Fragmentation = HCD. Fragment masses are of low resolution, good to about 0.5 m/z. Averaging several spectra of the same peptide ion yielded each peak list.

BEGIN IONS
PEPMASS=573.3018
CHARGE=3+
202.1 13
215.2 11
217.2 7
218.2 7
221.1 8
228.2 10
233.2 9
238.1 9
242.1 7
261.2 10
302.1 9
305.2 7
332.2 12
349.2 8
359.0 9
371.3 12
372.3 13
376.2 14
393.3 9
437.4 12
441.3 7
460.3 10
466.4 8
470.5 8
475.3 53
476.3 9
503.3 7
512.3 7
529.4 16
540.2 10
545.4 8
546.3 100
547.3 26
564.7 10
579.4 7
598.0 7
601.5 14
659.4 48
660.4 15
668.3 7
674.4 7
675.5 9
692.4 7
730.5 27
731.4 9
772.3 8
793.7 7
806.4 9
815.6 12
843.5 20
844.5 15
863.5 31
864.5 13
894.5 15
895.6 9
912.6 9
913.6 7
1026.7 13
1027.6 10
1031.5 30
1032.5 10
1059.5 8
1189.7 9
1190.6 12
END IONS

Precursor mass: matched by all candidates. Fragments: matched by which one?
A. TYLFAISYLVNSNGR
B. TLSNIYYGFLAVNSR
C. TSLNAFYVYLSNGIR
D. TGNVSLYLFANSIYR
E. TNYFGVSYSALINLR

TLSNIYYGFLAVNSR, candidate B.

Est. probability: 99%
Annotation: 215.2 = b2, 302.1 = b3, 376.2 = y3, 475.3 = y4, 476.3 = y4 M+1, 512.3 = b5-NH3, 529.4 = b5, 546.3 = y5, 547.3 = y5 M+1, 659.4 = y6, 660.4 = y6 M+1, 674.4 = b6-H2O, 692.4 = b6, 772.3 = b14++, 806.4 = y7, 863.5 = y8, 864.5 = y8 M+1, 912.6 = b8, 1026.7 = y9, 1027.6 = y9 M+1, 1059.5 = b9, 1189.7 = y10